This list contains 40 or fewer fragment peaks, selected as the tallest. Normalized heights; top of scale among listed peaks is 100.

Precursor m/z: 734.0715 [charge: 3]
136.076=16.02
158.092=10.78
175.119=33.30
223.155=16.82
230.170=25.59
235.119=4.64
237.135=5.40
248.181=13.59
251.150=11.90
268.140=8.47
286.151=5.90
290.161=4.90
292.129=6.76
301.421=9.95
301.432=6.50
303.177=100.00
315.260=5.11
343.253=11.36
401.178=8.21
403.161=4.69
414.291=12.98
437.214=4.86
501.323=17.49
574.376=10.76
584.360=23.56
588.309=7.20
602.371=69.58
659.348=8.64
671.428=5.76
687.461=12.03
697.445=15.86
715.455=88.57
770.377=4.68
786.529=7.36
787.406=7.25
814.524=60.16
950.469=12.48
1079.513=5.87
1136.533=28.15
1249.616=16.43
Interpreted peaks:
175.119,y1 +R
303.177,y3 +GA
588.309,y6 +AVD
659.348,y7 +A
787.406,y8 +Q
950.469,y9 +Y
1079.513,y10 +E
1136.533,y11 +G
1249.616,y12 +L
343.253,b1 +[TMT6plex]-L
414.291,b2 +A
501.323,b3 +S
602.371,b4 +T
715.455,b5 +L
814.524,b6 +V
158.092,y1-17
286.151,y3-17
401.178,y4-17
770.377,y8-17
584.360,b4-18
697.445,b5-18
315.260,a1
574.376,a4
687.461,a5
786.529,a6
223.155,HL-28 internal
237.135,VH internal
251.150,HL internal
292.129,YQ internal
437.214,HLGE internal
136.076,imm Y
230.170,tag ion
Shortlist:
#1 [TMT6plex]-LASTLVHLGEYQAAVDGAR | near certain
Precursor mass error: +3.5 ppm | Bond coverage: 15 of 18

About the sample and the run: Organism: Mus musculus. Recorded for this sample: run type: fraction series; material: hippocampus; time: 12 months of age; extract: RIPA-insoluble fraction (8 M urea, 2% SDS); tmt mix: wild type and N40K transgenic; fraction: 25. The protease used was trypsin. Fragmentation was carried out by HCD, with Q Exactive HF as the instrument.